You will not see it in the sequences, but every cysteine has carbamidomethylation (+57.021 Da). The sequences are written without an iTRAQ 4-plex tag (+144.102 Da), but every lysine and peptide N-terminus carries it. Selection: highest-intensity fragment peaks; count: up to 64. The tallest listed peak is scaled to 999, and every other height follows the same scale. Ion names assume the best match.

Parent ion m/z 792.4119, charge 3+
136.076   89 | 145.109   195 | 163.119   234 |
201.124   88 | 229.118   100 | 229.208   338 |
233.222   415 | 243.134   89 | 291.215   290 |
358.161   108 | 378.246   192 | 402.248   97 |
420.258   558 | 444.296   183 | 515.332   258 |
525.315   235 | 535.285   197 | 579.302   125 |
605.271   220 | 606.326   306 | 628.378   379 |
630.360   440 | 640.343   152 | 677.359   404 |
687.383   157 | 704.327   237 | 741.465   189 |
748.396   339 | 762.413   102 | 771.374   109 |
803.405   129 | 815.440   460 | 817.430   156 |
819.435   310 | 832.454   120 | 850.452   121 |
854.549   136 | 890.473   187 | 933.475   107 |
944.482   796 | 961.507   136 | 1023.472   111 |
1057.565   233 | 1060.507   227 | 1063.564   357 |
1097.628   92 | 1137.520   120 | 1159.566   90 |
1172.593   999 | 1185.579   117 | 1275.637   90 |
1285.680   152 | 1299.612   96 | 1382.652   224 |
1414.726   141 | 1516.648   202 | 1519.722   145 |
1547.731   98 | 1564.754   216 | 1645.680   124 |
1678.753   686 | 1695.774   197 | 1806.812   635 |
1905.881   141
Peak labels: y2 = 420.258, y3 = 535.285, y4 = 606.326, y5 = 677.359, y6 = 748.396, y7 = 819.435, y8 = 890.473, y9 = 961.507, b3 = 444.296, b4 = 515.332, b5 = 630.360, b6 = 687.383, b7 = 815.440, b8 = 944.482, b9 = 1057.565, b10 = 1172.593, b11 = 1285.680, b12 = 1414.726, y2-H2O = 402.248, internal SL = 201.124, internal LD = 229.118, internal EL = 243.134, internal ELD = 358.161, tag ion = 145.109
Hits: {"VSLADGQELDLEAAAAAADKE": "99%"}
Modifications: only the fixed ones
Elemental formula: C95[13C]6H167N25[15N]2O38
Calculated monoisotopic mass: 2374.2107 Da
Bond coverage: 17 of 20
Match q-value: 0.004
From protein: Large ribosomal subunit protein uL23 (rplW, B4RQY0)
Protein positions: 74-94
Organism: Neisseria gonorrhoeae
Precursor neutral mass: 2374.214 Da
Specificity: one end was not made by the enzyme

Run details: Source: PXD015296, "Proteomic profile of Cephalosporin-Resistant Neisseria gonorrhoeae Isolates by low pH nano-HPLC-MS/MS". The sample analysed here came from Neisseria gonorrhoeae. The sample: material: cells; medium: GC agar; time: 20 h growth; extract: whole-cell lysate, tryptic peptides; itraq channels: reference strain ATCC 49226 (114) and three cephalosporin-resistant clinical isolates (115, 116, 117). The digestion used trypsin. Spectra were acquired on Q Exactive.